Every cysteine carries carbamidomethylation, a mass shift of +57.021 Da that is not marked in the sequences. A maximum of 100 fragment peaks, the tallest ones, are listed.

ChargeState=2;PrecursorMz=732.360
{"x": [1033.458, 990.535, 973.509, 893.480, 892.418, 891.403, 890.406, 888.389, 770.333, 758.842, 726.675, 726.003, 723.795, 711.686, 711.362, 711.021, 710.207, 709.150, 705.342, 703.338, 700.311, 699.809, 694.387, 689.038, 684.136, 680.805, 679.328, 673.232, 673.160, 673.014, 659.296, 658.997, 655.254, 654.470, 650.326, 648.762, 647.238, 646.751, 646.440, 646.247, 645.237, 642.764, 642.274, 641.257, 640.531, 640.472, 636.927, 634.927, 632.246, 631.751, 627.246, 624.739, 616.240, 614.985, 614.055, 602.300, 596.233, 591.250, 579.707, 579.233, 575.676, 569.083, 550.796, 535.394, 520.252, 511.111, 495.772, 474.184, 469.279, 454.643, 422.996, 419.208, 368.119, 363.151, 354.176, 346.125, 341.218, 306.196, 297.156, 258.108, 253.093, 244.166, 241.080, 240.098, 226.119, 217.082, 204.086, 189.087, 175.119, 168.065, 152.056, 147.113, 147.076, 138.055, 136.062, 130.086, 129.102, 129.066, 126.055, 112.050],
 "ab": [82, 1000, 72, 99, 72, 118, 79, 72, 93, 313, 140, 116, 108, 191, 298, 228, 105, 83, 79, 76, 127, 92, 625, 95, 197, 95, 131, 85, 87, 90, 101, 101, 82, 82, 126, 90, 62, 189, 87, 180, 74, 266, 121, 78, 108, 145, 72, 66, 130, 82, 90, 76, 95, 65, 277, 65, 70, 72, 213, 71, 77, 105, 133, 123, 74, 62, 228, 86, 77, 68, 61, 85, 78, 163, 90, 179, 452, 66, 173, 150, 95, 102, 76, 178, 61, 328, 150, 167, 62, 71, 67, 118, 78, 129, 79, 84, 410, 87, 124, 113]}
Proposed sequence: SEEQPAQPQQPPK, probability 0.99
Mods: none
Formula: C62H98N18O23
Matched intensity: 34%
Bonds covered: 10 of 12
Protein: GRAM domain-containing protein 4 (Gramd4, Q8CB44)
Residues: 187-199
Species: Mus musculus
Residues the ladder does not order: S1-E2, P8-Q9
Fragment ions:
y(1)-H2O	129.102
y(1)-NH3	130.086
y(1)	147.113
a(2)	189.087
b(2)	217.082
y(2)	244.166
int QPA	297.156
y(3)	341.218
b(3)	346.125
int QPQ	354.176
y(4)	469.279
b(4)	474.184
y(9)++	495.772
b(6)	642.274
int PAQPQQ	650.326
y(6)	694.387
b(7)	770.333
y(8)	893.480
y(9)-NH3	973.509
y(9)	990.535

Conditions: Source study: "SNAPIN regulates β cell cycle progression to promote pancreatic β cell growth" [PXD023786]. Sampled organism(s): Mus musculus. Sample details: strain: Min6; material: pancreatic beta cell line cells; treatment: anti-Flag pull-down; extract: Flag immunoprecipitation eluate. Digestion enzyme: trypsin. MS/MS on Orbitrap Fusion Lumos, fragmentation by HCD.